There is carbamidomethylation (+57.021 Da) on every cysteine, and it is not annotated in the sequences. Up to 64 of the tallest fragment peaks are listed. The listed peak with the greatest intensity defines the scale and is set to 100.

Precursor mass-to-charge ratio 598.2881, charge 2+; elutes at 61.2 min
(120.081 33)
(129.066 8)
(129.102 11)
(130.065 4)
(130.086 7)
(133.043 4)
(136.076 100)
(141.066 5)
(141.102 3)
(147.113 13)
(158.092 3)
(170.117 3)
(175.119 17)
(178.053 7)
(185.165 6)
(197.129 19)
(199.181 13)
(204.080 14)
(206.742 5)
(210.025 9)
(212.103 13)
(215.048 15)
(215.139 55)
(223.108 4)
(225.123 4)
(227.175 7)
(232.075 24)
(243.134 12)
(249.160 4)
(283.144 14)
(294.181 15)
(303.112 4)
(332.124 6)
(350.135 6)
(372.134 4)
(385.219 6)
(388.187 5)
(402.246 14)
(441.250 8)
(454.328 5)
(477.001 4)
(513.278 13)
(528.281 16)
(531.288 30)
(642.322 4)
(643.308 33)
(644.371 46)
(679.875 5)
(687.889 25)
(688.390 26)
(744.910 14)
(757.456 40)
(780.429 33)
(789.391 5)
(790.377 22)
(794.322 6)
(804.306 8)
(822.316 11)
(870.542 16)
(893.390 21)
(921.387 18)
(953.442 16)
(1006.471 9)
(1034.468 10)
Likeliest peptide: EIYFN[+0.9840]SFFK
Probability correct: 99%
Other contenders: nothing close
PTMs: deamidation on N5
Formula: C60H78N10O16
Calculated monoisotopic mass: 1194.5597 Da
Mass error: +1.6 ppm
Intensity explained: 39%
Protein: NACHT, LRR and PYD domains-containing protein 11 (NLRP11, P59045)
Position in protein: 306-314
Stretches of unproven order: E1-I2
Fragment ions:
(120.081 33) imm F
(129.066 8) unknown
(129.102 11) y1-H2O
(130.065 4) unknown
(130.086 7) y1-NH3
(133.043 4) unknown
(136.076 100) imm Y
(141.066 5) unknown
(141.102 3) unknown
(147.113 13) y1
(158.092 3) unknown
(170.117 3) unknown
(175.119 17) unknown
(178.053 7) unknown
(185.165 6) unknown
(197.129 19) unknown
(199.181 13) unknown
(204.080 14) unknown
(206.742 5) unknown
(210.025 9) unknown
(212.103 13) unknown
(215.048 15) unknown
(215.139 55) a2
(223.108 4) unknown
(225.123 4) b2-H2O
(227.175 7) unknown
(232.075 24) unknown
(243.134 12) b2
(249.160 4) unknown
(283.144 14) unknown
(294.181 15) y2
(303.112 4) unknown
(332.124 6) int(FN[+0.9840]S-H2O)
(350.135 6) int(FN[+0.9840]S)
(372.134 4) unknown
(385.219 6) unknown
(388.187 5) b3-H2O
(402.246 14) unknown
(441.250 8) y3
(454.328 5) unknown
(477.001 4) unknown
(513.278 13) unknown
(528.281 16) y4
(531.288 30) unknown
(642.322 4) unknown
(643.308 33) y5
(644.371 46) unknown
(679.875 5) unknown
(687.889 25) unknown
(688.390 26) unknown
(744.910 14) unknown
(757.456 40) unknown
(780.429 33) unknown
(789.391 5) unknown
(790.377 22) y6
(794.322 6) unknown
(804.306 8) unknown
(822.316 11) unknown
(870.542 16) unknown
(893.390 21) unknown
(921.387 18) unknown
(953.442 16) y7
(1006.471 9) unknown
(1034.468 10) unknown

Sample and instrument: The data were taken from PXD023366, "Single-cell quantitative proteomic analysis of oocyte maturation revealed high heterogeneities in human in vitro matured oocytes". This sample is of Homo sapiens origin. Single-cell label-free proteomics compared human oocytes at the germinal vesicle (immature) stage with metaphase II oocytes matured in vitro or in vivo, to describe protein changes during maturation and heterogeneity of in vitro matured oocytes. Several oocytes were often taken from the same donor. The sample: material: oocyte (single cell); time: metaphase II; treatment: in vitro maturation. Peptides were generated by digestion with trypsin. Acquired on Q Exactive HF with HCD.